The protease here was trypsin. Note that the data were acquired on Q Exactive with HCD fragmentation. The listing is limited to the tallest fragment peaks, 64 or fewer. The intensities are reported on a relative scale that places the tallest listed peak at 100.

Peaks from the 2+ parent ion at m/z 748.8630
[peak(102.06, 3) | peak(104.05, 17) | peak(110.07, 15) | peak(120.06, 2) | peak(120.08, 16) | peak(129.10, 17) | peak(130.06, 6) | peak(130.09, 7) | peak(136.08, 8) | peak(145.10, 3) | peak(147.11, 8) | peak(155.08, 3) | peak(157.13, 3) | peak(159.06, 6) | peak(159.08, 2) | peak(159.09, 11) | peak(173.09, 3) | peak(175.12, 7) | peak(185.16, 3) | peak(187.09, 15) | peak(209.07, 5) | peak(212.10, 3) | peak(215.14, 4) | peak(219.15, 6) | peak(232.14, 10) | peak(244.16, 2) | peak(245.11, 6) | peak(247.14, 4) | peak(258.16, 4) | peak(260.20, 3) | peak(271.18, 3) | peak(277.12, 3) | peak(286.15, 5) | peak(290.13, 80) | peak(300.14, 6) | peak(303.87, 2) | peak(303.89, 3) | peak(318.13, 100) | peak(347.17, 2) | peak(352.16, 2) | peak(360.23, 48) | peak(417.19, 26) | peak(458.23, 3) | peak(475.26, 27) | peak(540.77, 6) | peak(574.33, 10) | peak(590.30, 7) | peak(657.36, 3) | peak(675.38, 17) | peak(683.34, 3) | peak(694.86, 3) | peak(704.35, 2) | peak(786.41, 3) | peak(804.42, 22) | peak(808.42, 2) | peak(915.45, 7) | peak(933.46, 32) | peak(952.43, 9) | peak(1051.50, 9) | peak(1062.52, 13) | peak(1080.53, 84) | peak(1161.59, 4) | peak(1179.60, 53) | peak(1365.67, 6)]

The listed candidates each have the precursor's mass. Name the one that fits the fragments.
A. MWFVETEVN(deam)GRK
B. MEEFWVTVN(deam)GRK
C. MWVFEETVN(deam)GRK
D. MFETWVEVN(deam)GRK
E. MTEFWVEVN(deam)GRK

(C)

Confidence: 99%
Peak assignments: 147.11 = y1; 360.23 = y3; 475.26 = y4; 574.33 = y5; 675.38 = y6; 804.42 = y7; 933.46 = y8; 1080.53 = y9; 540.77 = y9++; 1179.60 = y10; 590.30 = y10++; 1365.67 = y11; 683.34 = y11++; 318.13 = b2; 417.19 = b3; 129.10 = y1-H2O; 130.09 = y1-NH3; 458.23 = y4-NH3; 657.36 = y6-H2O; 786.41 = y7-H2O; 915.45 = y8-H2O; 1062.52 = y9-H2O; 1161.59 = y10-H2O; 290.13 = a2; 219.15 = internal-VF-CO; 247.14 = internal-VF; 258.16 = internal-WV-CO; 277.12 = internal-FE; 286.15 = internal-WV; 102.06 = imm(E); 104.05 = imm(M); 120.08 = imm(F); 159.09 = imm(W)